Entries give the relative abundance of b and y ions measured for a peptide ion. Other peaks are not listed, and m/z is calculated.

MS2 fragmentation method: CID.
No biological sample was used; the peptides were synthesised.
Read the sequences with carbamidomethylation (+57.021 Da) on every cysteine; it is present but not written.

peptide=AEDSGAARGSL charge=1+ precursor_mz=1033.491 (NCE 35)
316.1139	1	b3
403.1460	1	b4
432.2565	1	y4
460.1674	1	b5
503.2936	1	y5
531.2045	1	b6
574.3307	1	y6
602.2416	2	b7
631.3522	2	y7
718.3842	100	y8
758.3428	9	b8
815.3642	3	b9
833.4112	26	y9
902.3962	3	b10
962.4537	1	y10

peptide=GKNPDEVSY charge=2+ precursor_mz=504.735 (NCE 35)
182.0812	36	y1
186.1237	14	b2
199.1133	1	b4++
269.1132	66	y2
300.1666	7	b3
321.1481	1	b6++
368.1816	15	y3
370.6823	1	b7++
397.2194	1	b4
414.1983	11	b8++
497.2242	4	y4
512.2463	5	b5
612.2512	2	y5
641.2889	27	b6
709.3039	20	y6
740.3574	100	b7
823.3469	26	y7
827.3893	74	b8

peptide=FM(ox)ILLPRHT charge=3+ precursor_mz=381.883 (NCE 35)
120.0655	27	y1
129.0659	2	y2++
207.1164	1	y3++
255.6428	25	y4++
257.1244	2	y2
295.1111	33	b2
312.1848	28	y5++
368.7269	20	y6++
408.1952	16	b3
413.2256	7	y3
425.2689	100	y7++
444.2622	2	b7++
498.7866	71	y8++
510.2783	86	y4
512.7917	28	b8++
521.2792	39	b4
623.3624	23	y5
634.3633	4	b5
731.4160	1	b6
736.4464	6	y6
849.5305	1	y7
887.5172	1	b7

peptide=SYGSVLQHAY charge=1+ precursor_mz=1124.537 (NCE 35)
390.1772	10	y3
395.1561	1	b4
494.2245	1	b5
518.2358	6	y4
607.3086	2	b6
631.3198	11	y5
730.3882	3	y6
735.3672	3	b7
817.4203	3	y7
872.4261	49	b8
874.4418	14	y8
943.4632	100	b9
1037.5051	1	y9

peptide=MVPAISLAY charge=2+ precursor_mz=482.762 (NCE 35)
182.0812	32	y1
231.1162	12	b2
253.1183	29	y2
366.2024	12	y3
399.2061	7	b4
453.2344	75	y4
512.2901	100	b5
566.3184	2	y5
599.3221	24	b6
637.3555	3	y6
712.4062	8	b7
734.4083	23	y7
783.4433	58	b8
833.4767	3	y8

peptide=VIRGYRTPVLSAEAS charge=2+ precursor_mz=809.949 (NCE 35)
306.1296	1	y3
369.2609	6	b3
377.1667	1	y4
423.7509	1	b7++
426.2823	3	b4
464.1987	2	y5
472.2773	2	b8++
521.8115	9	b9++
577.2828	3	y6
578.3535	8	b10++
589.3456	5	b5
597.3117	2	y11++
621.8695	5	b11++
657.3881	10	b12++
676.3512	5	y7
721.9094	100	b13++
745.4468	11	b6
757.4279	44	b14++
760.4150	5	y14++
773.4039	10	y8
846.4944	1	b7
874.4517	3	y9
943.5472	1	b8
1030.5527	1	y10
1042.6156	1	b9
1155.6997	1	b10
1193.6161	2	y11
1242.7317	1	b11
1250.6376	14	y12
1313.7688	1	b12
1406.7386	1	y13

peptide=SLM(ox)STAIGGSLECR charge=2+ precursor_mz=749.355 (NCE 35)
335.1496	10	y2
348.1588	2	b3
389.6793	1	y7++
435.1908	1	b4
446.2213	1	y8++
464.1922	14	y3
536.2385	4	b5
577.2762	11	y4
607.2756	17	b6
649.2974	23	y12++
664.3083	13	y5
720.3597	34	b7
721.3298	38	y6
777.3811	12	b8
778.3512	100	y7
834.4026	5	b9
891.4353	41	y8
921.4346	5	b10
962.4724	25	y9
1034.5187	4	b11
1063.5200	6	y10
1150.5521	13	y11
1163.5613	7	b12
1297.5875	2	y12
1323.5919	1	b13

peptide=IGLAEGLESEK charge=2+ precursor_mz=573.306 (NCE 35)
171.1128	5	b2
276.1554	2	y2
284.1969	15	b3
303.1607	1	y5++
355.2340	13	b4
363.1874	20	y3
396.1927	1	y7++
431.7113	1	y8++
484.2766	21	b5
488.2533	40	y9++
492.2300	20	y4
516.7640	4	y10++
541.2980	4	b6
605.3141	10	y5
654.3821	8	b7
662.3356	90	y6
783.4247	13	b8
791.3781	100	y7
862.4153	96	y8
870.4567	2	b9
975.4993	25	y9
999.4993	7	b10
1032.5208	34	y10

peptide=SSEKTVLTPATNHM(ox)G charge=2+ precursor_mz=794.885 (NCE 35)
223.0747	1	y2
304.1139	2	b3
360.1336	3	y3
373.2082	1	b7++
432.2089	8	b4
472.2584	1	b9++
474.1765	3	y4
479.2266	1	y9++
533.2566	13	b5
558.3008	2	b11++
575.2242	7	y5
579.2846	1	y11++
615.3223	4	b12++
632.3250	17	b6
643.3321	11	y12++
646.2614	5	y6
683.8517	8	b13++
707.8534	4	y13++
743.3141	100	y7
745.4091	38	b7
751.3694	4	y14++
757.3694	12	b14++
844.3618	49	y8
846.4567	51	b8
943.5095	1	b9
957.4459	42	y9
1014.5466	3	b10
1056.5143	20	y10
1115.5942	3	b11
1157.5619	24	y11
1229.6372	4	b12
1285.6569	1	y12
1366.6962	2	b13

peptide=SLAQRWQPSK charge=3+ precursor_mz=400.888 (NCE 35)
147.1128	1	y1
166.1024	1	y3++
201.1234	15	b2
230.1317	1	y4++
234.1448	1	y2
272.1605	2	b3
278.6637	1	b5++
323.1714	1	y5++
331.1976	3	y3
400.2191	1	b4
435.7327	2	b7++
459.2562	1	y4
465.2512	11	y7++
484.2591	1	b8++
500.7698	100	y8++
527.7751	1	b9++
556.3202	1	b5
557.3118	2	y9++
645.3355	1	y5
742.3995	1	b6
801.4366	1	y6
870.4581	1	b7

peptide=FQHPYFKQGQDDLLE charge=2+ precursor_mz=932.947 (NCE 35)
276.1343	1	b2
374.2286	1	y3
413.1932	23	b3
489.2555	1	y4
510.2459	4	b4
523.2617	1	y9++
567.2800	2	b9++
596.7958	1	y10++
604.2825	1	y5
631.3093	2	b10++
673.3093	8	b5
678.3275	1	y11++
688.8228	9	b11++
726.8539	7	y12++
732.3410	1	y6
746.3362	18	b12++
789.3625	8	y7
795.3834	52	y13++
802.8782	28	b13++
820.3777	16	b6
859.4127	100	y14++
859.4203	100	b14++
917.4211	4	y8
948.4727	6	b7
1045.5160	11	y9
1076.5312	6	b8
1133.5527	3	b9
1192.5845	11	y10
1261.6113	5	b10
1355.6478	7	y11
1376.6382	6	b11
1452.7006	53	y12
1491.6652	2	b12
1589.7594	3	y13
1604.7493	1	b13

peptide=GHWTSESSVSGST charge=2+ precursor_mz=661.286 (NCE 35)
195.0876	2	b2
207.0975	5	y2
264.1190	2	y3
349.6483	1	b6++
351.1510	28	y4
381.1670	5	b3
393.1643	1	b7++
436.6803	1	b8++
450.2195	8	y5
482.2146	11	b4
486.2145	1	b9++
529.7305	10	b10++
537.2515	11	y6
558.2413	8	b11++
569.2466	6	b5
601.7573	100	b12++
624.2835	19	y7
698.2892	25	b6
753.3261	5	y8
785.3213	16	b7
840.3582	9	y9
872.3533	10	b8
941.4058	4	y10
971.4218	96	b9
1058.4537	39	b10
1115.4752	26	b11
1127.4851	3	y11
1202.5072	6	b12

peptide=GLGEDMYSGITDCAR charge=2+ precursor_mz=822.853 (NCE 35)
246.1561	1	y2
357.1768	3	b4
396.6871	1	y7++
406.1867	12	y3
440.2031	1	y8++
472.2038	7	b5
521.2137	19	y4
587.2550	1	y10++
603.2443	12	b6
622.2614	78	y5
644.7684	1	y11++
709.2897	3	y12++
735.3454	14	y6
737.8005	21	y13++
766.3076	28	b7
792.3669	55	y7
794.3425	5	y14++
853.3397	13	b8
879.3989	100	y8
910.3611	6	b9
1023.4452	23	b10
1042.4623	68	y9
1124.4928	9	b11
1173.5027	23	y10
1239.5198	8	b12
1288.5297	23	y11
1399.5504	2	b13
1417.5723	1	y12
1470.5875	5	b14
1474.5938	3	y13